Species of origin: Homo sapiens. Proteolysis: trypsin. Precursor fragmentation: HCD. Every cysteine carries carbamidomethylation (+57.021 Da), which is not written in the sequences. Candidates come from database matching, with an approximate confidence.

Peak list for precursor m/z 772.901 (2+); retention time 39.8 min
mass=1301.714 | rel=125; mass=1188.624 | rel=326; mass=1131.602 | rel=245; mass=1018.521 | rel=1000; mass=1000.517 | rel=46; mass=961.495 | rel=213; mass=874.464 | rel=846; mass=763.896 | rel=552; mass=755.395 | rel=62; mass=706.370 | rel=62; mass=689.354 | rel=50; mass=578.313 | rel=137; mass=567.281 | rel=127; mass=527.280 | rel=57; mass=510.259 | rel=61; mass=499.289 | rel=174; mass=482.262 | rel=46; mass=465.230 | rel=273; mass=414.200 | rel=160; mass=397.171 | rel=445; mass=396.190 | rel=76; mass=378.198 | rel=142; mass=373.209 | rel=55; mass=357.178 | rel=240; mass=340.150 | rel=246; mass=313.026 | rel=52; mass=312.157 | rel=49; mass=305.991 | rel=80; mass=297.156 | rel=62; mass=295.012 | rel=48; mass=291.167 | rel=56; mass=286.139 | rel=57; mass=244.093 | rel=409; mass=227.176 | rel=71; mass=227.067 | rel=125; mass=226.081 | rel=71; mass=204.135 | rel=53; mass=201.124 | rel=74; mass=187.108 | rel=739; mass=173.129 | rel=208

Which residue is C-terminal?
It is lysine (K).

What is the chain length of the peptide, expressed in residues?
16 residues in total.

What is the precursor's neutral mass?
Using (m/z − 1.00728) × 2, the mass is 1543.787 Da.

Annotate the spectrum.
173.129 LS-CO internal
187.108 y2-NH3
201.124 LS internal
204.135 y2
226.081 b2-H2O
227.067 b2-NH3
244.093 b2
286.139 DLG internal
291.167 y3
297.156 PAQ internal
340.150 b3-NH3
357.178 b3
378.198 y4
396.190 b4-H2O
397.171 b4-NH3
414.200 b4
465.230 y5
499.289 a5
510.259 b5-NH3
527.280 b5
567.281 b6-NH3
578.313 y6
689.354 y7-NH3
706.370 y7
763.896 precursor-H2O++
874.464 y9
961.495 y10
1018.521 y11
1131.602 y12
1188.624 y13
1301.714 y14

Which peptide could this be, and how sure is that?
QDLGLGSPAQLSSSGK (confident)

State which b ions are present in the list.
b2, b3, b4 and b5.